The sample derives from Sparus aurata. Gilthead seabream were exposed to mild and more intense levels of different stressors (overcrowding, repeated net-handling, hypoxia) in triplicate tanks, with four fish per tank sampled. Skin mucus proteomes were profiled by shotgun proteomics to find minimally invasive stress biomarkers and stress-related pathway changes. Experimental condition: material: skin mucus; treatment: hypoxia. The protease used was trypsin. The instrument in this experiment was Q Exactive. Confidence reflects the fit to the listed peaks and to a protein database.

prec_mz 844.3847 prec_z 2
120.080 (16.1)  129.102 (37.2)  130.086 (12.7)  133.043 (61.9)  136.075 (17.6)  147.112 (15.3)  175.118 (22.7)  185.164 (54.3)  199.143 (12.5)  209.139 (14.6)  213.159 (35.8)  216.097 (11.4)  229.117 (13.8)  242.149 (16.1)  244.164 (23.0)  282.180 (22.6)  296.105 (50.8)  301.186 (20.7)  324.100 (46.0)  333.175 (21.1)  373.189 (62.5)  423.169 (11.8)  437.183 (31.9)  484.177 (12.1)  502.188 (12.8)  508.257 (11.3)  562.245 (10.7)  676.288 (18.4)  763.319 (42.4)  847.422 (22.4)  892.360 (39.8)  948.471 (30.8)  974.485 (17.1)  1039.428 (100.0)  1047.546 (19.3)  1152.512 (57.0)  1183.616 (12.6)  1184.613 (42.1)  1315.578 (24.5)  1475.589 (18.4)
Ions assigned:
immonium F 120.080
y1-H2O 129.102
y1-NH3 130.086
immonium C(cam) 133.043
immonium Y 136.075
y1 147.112
a2 185.164
b2 213.159
int. C[Carbamidomethyl]Y-CO 296.105
int. C[Carbamidomethyl]Y 324.100
y3 333.175
b3 373.189
int. VC[Carbamidomethyl]Y 423.169
int. C[Carbamidomethyl]YI 437.183
y5 562.245
y6 676.288
y7 763.319
y8 892.360
y9 1039.428
y10 1152.512
y11 1315.578
Possible identities:
- LVC[Carbamidomethyl]YIFESNNDGEK (0.99)
PTMs: carbamidomethylation on C3
Elemental formula: C73H110N18O26S
Share of listed intensity explained: 68%
Bonds covered: 10 of 13
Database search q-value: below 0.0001
From protein: DCC-interacting protein 13-alpha (APPL1, A0A671X9V0)
Location: 598-611
Order not shown by the fragments: L1-V2, N10-D11, G12-E13